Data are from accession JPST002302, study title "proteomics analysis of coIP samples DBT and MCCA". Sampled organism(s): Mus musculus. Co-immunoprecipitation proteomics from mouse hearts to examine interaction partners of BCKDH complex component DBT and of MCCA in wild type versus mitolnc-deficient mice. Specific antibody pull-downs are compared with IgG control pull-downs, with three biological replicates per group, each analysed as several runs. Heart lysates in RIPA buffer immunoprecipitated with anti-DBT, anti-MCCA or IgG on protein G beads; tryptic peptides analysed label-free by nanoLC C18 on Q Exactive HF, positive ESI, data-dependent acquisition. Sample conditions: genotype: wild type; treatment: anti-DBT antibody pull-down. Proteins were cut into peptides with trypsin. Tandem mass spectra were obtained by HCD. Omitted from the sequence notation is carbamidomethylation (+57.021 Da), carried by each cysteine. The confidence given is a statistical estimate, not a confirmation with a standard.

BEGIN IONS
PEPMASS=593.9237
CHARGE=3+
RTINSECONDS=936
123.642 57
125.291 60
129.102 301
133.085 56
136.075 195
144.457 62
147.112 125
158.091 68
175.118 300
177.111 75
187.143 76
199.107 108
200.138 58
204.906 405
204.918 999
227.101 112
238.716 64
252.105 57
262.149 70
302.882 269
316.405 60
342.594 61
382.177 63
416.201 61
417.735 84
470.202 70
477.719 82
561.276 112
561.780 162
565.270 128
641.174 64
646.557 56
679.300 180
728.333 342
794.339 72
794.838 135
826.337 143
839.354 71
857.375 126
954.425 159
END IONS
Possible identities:
* KSGYQDM[Oxidation]PEYENFR, 90%
Modifications: oxidation on M7
Molecular formula: C77H110N20O27S
Mass error: -4.3 ppm
Intensity explained: 32%
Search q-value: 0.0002
Order taken from the database: K1-D6, E11-F13
Fragment matches: y1 at 175.118; y4 at 565.270; y5 at 728.333; y6 at 857.375; y7 at 954.425; y7^2 at 477.719; b6 at 679.300; b7 at 826.337; y1-NH3 at 158.091; b2-NH3 at 199.107; Imm-Y at 136.075